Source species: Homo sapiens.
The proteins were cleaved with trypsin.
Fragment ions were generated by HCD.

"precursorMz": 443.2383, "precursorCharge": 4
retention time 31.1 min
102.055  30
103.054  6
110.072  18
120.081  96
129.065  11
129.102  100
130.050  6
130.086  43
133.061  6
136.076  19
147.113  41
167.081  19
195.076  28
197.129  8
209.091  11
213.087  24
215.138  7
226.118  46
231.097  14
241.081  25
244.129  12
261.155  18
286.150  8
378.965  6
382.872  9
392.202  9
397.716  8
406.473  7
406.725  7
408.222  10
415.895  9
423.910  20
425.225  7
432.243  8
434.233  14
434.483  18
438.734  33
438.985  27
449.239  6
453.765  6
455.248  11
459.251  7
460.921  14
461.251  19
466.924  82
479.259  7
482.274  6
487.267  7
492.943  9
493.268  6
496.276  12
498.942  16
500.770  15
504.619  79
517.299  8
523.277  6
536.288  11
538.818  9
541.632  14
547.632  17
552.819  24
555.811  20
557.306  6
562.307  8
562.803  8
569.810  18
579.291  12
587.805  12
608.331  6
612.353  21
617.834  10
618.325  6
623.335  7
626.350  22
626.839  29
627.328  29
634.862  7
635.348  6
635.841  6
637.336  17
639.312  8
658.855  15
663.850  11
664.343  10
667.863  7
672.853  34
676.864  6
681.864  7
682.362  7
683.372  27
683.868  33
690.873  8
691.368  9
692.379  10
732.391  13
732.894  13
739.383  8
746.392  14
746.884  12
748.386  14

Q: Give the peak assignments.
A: a1 = 102.055, imm(H) = 110.072, imm(F) = 120.081, y1-H2O = 129.102, y1-NH3 = 130.086, y1 = 147.113, a2 = 231.097, b2-H2O = 241.081, y2-NH3 = 244.129, y2 = 261.155, int. ER = 286.150, y3 = 408.222, y10(3+) = 423.910, y7(2+) = 432.243, parent-H2O(4+) = 438.734, parent-NH3(4+) = 438.985, y4-H2O = 461.251, y11(3+) = 466.924, y4 = 479.259, y8(2+) = 500.770, y12(3+) = 504.619, b8-H2O(2+) = 523.277, y13(3+) = 547.632, y9(2+) = 557.306, b9-H2O(2+) = 587.805, y10-H2O(2+) = 626.350, b10-H2O(2+) = 637.336, b5-H2O = 639.312, b11-H2O(2+) = 672.853, b11(2+) = 681.864, b11(2+) 13C = 682.362, y11-H2O(2+) = 690.873, y11-NH3(2+) = 691.368, b12-H2O(2+) = 746.392, b12-NH3(2+) = 746.884

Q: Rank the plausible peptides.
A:
1. EEIERIHREVAFNK - 0.99

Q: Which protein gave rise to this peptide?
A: U3 small nucleolar RNA-associated protein 14 homolog A (UTP14A, Q9BVJ6), residues 123 to 136.

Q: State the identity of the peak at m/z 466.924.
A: What appears at m/z 466.924 is y11(3+), namely the last 11 residues (ERIHREVAFNK), charge 3+.

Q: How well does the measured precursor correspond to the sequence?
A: m/z calculated: 443.2378. Resulting error: +1.2 ppm.